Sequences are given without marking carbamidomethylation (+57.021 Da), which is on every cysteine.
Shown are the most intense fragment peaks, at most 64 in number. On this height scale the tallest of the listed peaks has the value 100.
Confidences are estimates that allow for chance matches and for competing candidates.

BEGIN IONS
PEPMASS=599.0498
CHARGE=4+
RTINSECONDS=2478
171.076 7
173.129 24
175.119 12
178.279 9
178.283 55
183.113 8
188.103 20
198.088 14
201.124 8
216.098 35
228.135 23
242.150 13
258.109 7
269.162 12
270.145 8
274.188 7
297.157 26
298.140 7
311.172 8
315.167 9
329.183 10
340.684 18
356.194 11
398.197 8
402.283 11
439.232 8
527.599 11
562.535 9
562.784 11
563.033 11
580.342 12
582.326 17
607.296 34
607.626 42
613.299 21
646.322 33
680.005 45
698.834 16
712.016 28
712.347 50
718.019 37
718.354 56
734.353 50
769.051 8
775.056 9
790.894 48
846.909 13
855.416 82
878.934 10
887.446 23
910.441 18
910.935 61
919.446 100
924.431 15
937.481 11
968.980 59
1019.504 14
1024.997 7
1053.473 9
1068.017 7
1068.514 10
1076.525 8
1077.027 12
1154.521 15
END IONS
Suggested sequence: AGINTVQELANKTEEDMM(ox)KVR
Match probability: 50%
Next best: AGINTVQELANKTEEDM(ox)MKVR (confidence 50%)
The doubt is over which residue is modified.
Assignments (first sequence): 173.129 -> int TV-28, 175.119 -> y1, 183.113 -> int TV-18, 188.103 -> int NT-28, 198.088 -> int NT-18, 201.124 -> int TV, 216.098 -> int NT, 228.135 -> int IN, 242.150 -> b3, 258.109 -> int QE, 274.188 -> y2, 297.157 -> int NTV-18, 311.172 -> int INT-18, 315.167 -> int NTV, 329.183 -> int INT, 340.684 -> y5^2, 356.194 -> b4, 398.197 -> y6^2, 402.283 -> y3, 439.232 -> b5-18, 527.599 -> y13^3, 613.299 -> y15^3, 646.322 -> y16^3, 680.005 -> y17^3, 698.834 -> y11^2, 718.019 -> y18^3, 718.354 -> y18^3 M+1, 734.353 -> y12^2, 790.894 -> y13^2, 846.909 -> y14-17^2, 855.416 -> y14^2, 887.446 -> y15-64^2, 910.441 -> y15-18^2, 910.935 -> y15-17^2, 919.446 -> y15^2, 924.431 -> y7, 968.980 -> y16^2, 1019.504 -> y17^2, 1053.473 -> y8, 1068.017 -> y18-17^2, 1068.514 -> y18-17^2 M+1, 1076.525 -> y18^2, 1077.027 -> y18^2 M+1, 1154.521 -> y9

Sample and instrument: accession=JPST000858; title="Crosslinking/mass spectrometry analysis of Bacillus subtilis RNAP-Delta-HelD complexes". The sample: organism: Bacillus subtilis; material: purified RNA polymerase complex; genotype: RNAP from helD and rpoE (delta) deletion strain; treatment: delta and HelD added; extract: SEC-enriched crosslinked peptides; fraction: SEC fraction 8. The peptides come from proteins digested with trypsin. For these measurements the instrument was Orbitrap Fusion Lumos.